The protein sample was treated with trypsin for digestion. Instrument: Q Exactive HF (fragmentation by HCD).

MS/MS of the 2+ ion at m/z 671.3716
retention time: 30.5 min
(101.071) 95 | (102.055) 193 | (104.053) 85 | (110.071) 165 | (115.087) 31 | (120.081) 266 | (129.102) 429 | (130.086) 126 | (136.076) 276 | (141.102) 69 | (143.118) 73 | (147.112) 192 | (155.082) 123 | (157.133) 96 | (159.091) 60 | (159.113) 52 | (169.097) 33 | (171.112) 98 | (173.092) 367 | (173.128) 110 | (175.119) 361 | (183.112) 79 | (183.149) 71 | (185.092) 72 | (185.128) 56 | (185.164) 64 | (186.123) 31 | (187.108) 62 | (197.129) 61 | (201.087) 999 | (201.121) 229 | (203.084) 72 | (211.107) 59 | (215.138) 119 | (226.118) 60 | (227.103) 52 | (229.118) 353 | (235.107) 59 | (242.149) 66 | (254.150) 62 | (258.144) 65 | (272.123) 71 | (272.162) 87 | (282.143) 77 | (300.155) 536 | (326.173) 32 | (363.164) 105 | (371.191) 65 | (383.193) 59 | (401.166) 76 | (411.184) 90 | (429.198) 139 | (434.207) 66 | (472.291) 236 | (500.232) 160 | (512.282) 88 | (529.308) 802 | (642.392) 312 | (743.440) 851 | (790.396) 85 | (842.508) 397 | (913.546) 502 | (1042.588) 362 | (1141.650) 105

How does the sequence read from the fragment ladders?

Taking the precursor at m/z 671.3716 with its charge of 2+, we get a neutral mass of 1340.729 Da.

Stepping through the y ions from the C-terminus, beginning from water plus a proton (19.018):
y1 175.119: +156.101 = R
y? 472.291: +297.172 = unidentified residues
y? 529.308: +57.017 = G
y? 642.392: +113.084 = L/I
y? 743.440: +101.048 = T
y? 842.508: +99.068 = V
y? 913.546: +71.038 = A
y? 1042.588: +129.042 = E
y? 1141.650: +99.062 = V
Subtract the last y ion from the whole peptide (MH+): 200.09 = a gap (could be A + E, in either order)

The b series goes from the N-terminus, and its starting value is a proton (1.007):
b2 201.087: +200.080 = a gap (could be A + E, or C + P, in either order)
b3 300.155: +99.068 = V
b4 429.198: +129.043 = E
b5 500.232: +71.034 = A

Combined: (200.080 Da)VEAVTLG(297.172 Da)R. These steps give only the mass of each gap. Each L may be isoleucine.

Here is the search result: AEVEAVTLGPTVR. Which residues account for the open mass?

- AE: calculated 200.080, observed 200.080
- PTV: calculated 297.169, observed 297.172
Whole peptide: calculated 1340.730 Da, measured 1340.729.

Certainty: 99%
Fragment matches: 102.055 (immonium E), 143.118 (int(AV-CO)), 155.082 (int(GP)), 171.112 (int(AV)), 173.092 (a2), 175.119 (y1), 197.129 (int(TL-H2O)), 201.087 (b2), 211.107 (int(EV-H2O)), 215.138 (int(TL)), 229.118 (int(EV)), 272.162 (a3), 282.143 (b3-H2O), 300.155 (b3), 411.184 (b4-H2O), 429.198 (b4), 472.291 (y4), 500.232 (b5), 512.282 (y5-NH3), 529.308 (y5), 642.392 (y6), 743.440 (y7), 842.508 (y8), 913.546 (y9), 1042.588 (y10), 1141.650 (y11)